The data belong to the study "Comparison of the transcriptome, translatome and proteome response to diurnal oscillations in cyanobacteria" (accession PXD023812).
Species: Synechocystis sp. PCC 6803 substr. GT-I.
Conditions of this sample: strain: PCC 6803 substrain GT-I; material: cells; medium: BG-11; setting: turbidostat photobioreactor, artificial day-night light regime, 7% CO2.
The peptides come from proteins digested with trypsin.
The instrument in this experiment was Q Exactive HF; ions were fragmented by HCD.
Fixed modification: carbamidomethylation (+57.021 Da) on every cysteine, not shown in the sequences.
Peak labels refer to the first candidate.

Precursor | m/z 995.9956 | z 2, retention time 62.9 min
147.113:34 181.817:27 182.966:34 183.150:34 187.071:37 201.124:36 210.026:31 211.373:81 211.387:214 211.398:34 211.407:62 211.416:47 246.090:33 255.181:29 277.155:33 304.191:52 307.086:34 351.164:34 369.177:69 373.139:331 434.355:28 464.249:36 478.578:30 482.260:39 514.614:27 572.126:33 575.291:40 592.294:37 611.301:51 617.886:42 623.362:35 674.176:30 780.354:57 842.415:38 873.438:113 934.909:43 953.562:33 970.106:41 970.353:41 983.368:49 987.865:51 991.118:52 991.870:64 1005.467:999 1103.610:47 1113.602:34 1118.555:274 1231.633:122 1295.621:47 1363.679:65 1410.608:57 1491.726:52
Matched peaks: {"147.11": "y1", "187.07": "b2", "201.12": "y2-NH3", "246.09": "int(GMG)", "369.18": "b4-H2O", "482.26": "b5-H2O", "592.29": "y6", "611.30": "b6-H2O", "780.35": "y8", "873.44": "b8", "1005.47": "y10", "1118.56": "y11", "1231.63": "y12", "1491.73": "y14"}
Rank 1: EGLSLEMLLPQGMGSTEAK
Estimated confidence: 90%
Chemical formula: C84H143N21O30S2 | Error: +0.8 ppm | Order taken from the database: E1-G2, L3-L5, E6-M7, P10-Q11, G12-M13, G14-A18